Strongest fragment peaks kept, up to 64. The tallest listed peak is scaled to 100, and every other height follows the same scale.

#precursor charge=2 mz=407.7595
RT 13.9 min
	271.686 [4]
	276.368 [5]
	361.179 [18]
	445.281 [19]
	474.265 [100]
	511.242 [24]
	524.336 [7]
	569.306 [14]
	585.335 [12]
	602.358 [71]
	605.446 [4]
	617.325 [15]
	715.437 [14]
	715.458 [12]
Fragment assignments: 361.179 y3 | 474.265 y4 | 585.335 y5-NH3 | 602.358 y5 | 715.437 y6
Candidate sequences:
1. VLKIEGR [0.99]
Mods: none
Calculated monoisotopic mass: 813.5072 Da
Share of listed intensity explained: 67%
Bonds covered: 4 of 6
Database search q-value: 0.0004
Observed mass: 813.504 Da

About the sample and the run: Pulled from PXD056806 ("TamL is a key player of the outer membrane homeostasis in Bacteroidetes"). The sample was sourced from Flavobacterium johnsoniae. Sample conditions: medium: CYE medium. The protease used was trypsin. Analysis was carried out on timsTOF Pro.